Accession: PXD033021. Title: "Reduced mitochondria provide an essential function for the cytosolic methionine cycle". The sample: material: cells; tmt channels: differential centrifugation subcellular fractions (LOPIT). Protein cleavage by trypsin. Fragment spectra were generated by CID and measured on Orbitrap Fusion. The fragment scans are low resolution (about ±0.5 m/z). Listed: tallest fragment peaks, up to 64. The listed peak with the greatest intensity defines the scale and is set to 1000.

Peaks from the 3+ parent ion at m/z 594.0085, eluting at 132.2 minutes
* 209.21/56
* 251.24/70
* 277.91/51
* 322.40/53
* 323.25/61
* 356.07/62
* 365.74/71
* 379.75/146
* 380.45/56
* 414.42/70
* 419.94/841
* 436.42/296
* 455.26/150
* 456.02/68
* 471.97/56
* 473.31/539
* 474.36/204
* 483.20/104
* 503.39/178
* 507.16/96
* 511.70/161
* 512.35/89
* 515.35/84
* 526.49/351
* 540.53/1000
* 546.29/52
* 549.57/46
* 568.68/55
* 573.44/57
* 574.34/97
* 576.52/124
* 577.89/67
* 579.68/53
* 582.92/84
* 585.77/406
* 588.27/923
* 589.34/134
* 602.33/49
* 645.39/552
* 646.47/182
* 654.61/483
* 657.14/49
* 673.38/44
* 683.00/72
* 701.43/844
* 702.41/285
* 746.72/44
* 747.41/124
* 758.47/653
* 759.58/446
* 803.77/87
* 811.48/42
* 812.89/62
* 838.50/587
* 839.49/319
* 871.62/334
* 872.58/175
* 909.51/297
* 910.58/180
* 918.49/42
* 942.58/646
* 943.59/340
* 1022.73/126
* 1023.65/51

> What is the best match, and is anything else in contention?
(+229.16)-ALC(+57.02)AILAHLDGQLR, 99%

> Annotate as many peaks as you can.
540.53 (b8²⁺); 701.43 (y6); 419.94 (y7²⁺); 758.47 (b5); 942.58 (b7); 838.50 (y7); 645.39 (b4); 473.31 (y4); 654.61 (b10²⁺); 943.59 (b7 M+1); 871.62 (b6); 839.49 (y7 M+1); 909.51 (y8); 436.42 (b6²⁺); 702.41 (y6 M+1); 474.36 (y4 M+1); 646.47 (b4 M+1); 910.58 (y8 M+1); 872.58 (b6 M+1); 511.70 (y9²⁺); 455.26 (y8²⁺ or y4-H2O); 1022.73 (y9); 574.34 (b3); 803.77 (b13²⁺); 683.00 (b11²⁺); 414.42 (b2); 471.97 (b7²⁺); 546.29 (a3); 1023.65 (y9 M+1)